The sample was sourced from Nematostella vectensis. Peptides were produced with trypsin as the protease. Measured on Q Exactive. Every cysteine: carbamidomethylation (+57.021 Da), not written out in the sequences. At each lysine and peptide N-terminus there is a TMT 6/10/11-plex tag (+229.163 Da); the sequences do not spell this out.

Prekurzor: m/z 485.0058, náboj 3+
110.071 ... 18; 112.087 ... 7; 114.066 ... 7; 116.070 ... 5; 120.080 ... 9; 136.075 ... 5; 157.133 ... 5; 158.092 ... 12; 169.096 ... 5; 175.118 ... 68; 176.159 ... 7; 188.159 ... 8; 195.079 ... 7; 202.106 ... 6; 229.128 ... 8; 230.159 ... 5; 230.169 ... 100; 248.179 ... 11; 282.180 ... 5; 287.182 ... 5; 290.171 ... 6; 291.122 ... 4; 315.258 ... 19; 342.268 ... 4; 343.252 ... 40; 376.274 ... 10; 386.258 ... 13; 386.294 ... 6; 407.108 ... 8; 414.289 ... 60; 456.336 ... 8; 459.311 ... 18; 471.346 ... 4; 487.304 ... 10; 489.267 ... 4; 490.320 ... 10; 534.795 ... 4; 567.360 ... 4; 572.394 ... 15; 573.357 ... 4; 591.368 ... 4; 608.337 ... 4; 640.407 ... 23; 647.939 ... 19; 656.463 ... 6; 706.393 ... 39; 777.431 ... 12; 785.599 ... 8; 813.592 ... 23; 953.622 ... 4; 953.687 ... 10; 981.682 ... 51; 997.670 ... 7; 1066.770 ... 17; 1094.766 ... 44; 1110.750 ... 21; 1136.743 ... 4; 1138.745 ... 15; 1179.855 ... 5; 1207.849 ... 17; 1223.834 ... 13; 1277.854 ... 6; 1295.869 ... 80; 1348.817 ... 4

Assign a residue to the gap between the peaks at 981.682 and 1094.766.
The gap equals 113.084 and corresponds to leucine or isoleucine (L/I), which has a residue mass of 113.084.

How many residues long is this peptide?
A total of 9 residues.

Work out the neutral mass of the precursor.
First m/z − 1.00728, then × 3: 1451.996 Da.

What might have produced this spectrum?
ILKPAIIAR
Probability: 99%

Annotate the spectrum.
y1 (175.118), y6 (640.407), y7 (997.670), y8 (1110.750), b1 (343.252), b2 (456.336), b3 (813.592), b5 (981.682), b6 (1094.766), b7 (1207.849), y1-NH3 (158.092), y2-NH3 (229.128), a1 (315.258), a3 (785.599), a5 (953.687), a6 (1066.770), a7 (1179.855), int. PAI (282.180), Imm-R-NH3 (112.087), intact tag (230.169)

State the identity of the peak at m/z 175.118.
mz=175.118; ion=y1; description=the last residue (R), charge 1+

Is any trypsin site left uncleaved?
No missed sites.